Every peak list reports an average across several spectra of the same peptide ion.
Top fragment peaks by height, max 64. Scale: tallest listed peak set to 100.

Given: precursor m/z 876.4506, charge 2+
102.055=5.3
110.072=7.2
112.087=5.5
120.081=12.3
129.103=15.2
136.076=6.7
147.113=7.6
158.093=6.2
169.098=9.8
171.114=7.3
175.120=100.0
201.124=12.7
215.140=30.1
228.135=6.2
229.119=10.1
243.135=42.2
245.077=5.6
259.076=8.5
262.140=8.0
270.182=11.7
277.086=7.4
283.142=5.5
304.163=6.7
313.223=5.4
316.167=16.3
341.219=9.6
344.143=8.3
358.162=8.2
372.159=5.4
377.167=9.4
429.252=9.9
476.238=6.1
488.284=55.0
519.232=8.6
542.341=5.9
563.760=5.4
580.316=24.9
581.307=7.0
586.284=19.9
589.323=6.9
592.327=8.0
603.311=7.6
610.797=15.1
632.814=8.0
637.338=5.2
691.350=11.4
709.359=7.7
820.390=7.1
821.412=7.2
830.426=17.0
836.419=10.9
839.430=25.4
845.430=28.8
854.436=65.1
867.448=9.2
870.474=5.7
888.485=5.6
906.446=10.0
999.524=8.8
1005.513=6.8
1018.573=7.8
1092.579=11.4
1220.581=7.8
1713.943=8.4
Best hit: LGVALATAESVVDAIER, carrying a potassium ion in place of a proton (+37.956 Da) at an undetermined site
Confidence: 0.99
From protein: Formate-dependent phosphoribosylglycinamide formyltransferase (purT, P33221); Location: 364-380; Species: Escherichia coli
Fragment assignments:
immonium E 102.055
immonium R-NH3 112.087
y1-NH3 158.093
b2 171.114
y1 175.120
internal-GVA 228.135
b3 270.182
y2 304.163
a4 313.223
b4 341.219
y4 488.284
y10^2 563.760
y5-NH3 586.284
y5 603.311
prec-H2O^2 867.448
y8-H2O 870.474
y8 888.485

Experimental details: The sample material stems from Escherichia coli. Acquired with HCD fragmentation.